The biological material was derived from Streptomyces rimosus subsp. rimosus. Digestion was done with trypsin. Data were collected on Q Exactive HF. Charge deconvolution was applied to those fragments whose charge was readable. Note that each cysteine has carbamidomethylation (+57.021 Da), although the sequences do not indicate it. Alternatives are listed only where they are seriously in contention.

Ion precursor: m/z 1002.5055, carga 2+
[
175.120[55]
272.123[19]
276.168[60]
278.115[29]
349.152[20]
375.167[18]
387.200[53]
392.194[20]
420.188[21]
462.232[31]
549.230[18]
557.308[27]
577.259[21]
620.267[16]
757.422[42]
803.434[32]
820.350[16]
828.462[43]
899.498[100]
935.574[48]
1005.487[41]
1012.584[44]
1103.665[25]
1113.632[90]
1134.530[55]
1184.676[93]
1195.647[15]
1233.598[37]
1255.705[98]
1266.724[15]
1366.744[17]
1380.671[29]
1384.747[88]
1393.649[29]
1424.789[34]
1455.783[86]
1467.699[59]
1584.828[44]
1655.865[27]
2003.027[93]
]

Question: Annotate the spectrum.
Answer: y(1) (175.120), int. AAE (272.123), b(3) (278.115), b(4) (349.152), y(3) (387.200), a(5) (392.194), b(5) (420.188), b(6) (549.230), y(5) (557.308), b(7) (620.267), y(7) (757.422), b(9) (820.350), y(8) (828.462), y(9) (899.498), y(10) (1012.584), y(11) (1113.632), y(12) (1184.676), y(13) (1255.705), y(14)-H2O (1366.744), y(14) (1384.747), y(15) (1455.783), y(16) (1584.828), y(17) (1655.865)

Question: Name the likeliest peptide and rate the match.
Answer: GGYAAEAEAATIAASLGLPDR
Probability correct: 99%

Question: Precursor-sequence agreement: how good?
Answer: +0.2 ppm, based on a calculated m/z of 1002.5053.

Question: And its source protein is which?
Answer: ABC transporter ATP-binding protein YheS (yheS4, A0ABY3ZBA4), residues 130 to 150.